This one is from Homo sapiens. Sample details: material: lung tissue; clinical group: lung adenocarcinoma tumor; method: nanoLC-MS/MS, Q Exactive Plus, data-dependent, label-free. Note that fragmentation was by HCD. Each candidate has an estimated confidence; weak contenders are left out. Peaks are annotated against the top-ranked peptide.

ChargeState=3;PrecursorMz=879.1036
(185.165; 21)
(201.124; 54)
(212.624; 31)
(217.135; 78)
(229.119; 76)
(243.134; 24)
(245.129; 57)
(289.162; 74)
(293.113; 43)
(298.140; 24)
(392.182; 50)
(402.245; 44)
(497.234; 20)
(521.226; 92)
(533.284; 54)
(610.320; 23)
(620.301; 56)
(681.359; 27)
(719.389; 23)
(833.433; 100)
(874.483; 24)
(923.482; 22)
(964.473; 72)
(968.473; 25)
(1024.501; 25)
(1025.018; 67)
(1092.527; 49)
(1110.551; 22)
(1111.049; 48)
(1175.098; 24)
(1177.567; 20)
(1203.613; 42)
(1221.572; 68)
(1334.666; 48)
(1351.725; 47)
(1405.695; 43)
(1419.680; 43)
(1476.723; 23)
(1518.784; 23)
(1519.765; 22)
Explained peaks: 289.16 -> y3+ | 402.25 -> y4+ | 533.28 -> y5+ | 719.39 -> y7+ | 833.43 -> y8+ | 964.47 -> y9+ | 1092.53 -> y10+ | 1221.57 -> y11+ | 1334.67 -> y12+ | 1405.70 -> y13+ | 1518.78 -> y14+ | 229.12 -> b2+ | 392.18 -> b3+ | 521.23 -> b4+ | 620.30 -> b5+ | 201.12 -> a2+ | 243.13 -> LE internal | 293.11 -> EY internal | 298.14 -> PEA internal | 497.23 -> PEAAQ internal | 610.32 -> PEAAQL internal
Interpretation: VEYEVPEAAQLALEQMNSVMLGGR picked at isotope +1 (90%)
Protein match: Poly(U)-binding-splicing factor PUF60 (PUF60, Q9UHX1)
Order taken from the database: V1-E2, P6-Q10, S18-V19, G22-R24